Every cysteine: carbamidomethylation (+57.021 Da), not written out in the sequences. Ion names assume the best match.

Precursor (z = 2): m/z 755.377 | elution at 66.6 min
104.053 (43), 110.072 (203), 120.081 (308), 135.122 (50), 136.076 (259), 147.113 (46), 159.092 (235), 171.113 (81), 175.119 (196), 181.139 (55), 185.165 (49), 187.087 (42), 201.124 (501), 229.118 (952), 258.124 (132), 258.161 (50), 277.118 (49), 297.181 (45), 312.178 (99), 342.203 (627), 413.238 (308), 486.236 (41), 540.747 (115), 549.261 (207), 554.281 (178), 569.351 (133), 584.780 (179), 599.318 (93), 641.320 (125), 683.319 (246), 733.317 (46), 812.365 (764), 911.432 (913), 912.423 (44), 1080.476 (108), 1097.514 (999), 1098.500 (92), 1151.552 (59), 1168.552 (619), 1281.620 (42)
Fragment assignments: 110.072 (imm H), 159.092 (imm W), 175.119 (y(1)), 201.124 (a(2)), 229.118 (b(2)), 258.124 (int AW), 312.178 (y(2)), 342.203 (b(3)), 413.238 (b(4)), 486.236 (int AWVE), 540.747 (y(8)-NH3++), 549.261 (y(8)++), 554.281 (y(4)), 584.780 (y(9)++), 599.318 (b(5)), 641.320 (y(10)++), 683.319 (y(5)), 812.365 (y(6)), 911.432 (y(7)), 1080.476 (y(8)-NH3), 1097.514 (y(8)), 1168.552 (y(9))
Leading candidate: DLLAWVEENQHR [99%]
Modifications: none | Chemical formula: C66H100N20O21 | Matched intensity: 84% | Cleavages seen: 9 of 11 | Neutral mass: 1508.739 Da | Residues whose order the peaks leave open: D1-L2, N9-Q10

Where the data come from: Sample: Homo sapiens. Conditions of this sample: strain: HCA2-hTert; material: primary fibroblasts; genotype: ATG7 knockout; treatment: heavy SILAC labeling (13C6 Arg, 13C6 Lys); time: 6 days of labeling; medium: SILAC MEM with 15% dialyzed FBS; setting: confluent quiescent culture. The technique used to fragment the peptides was HCD.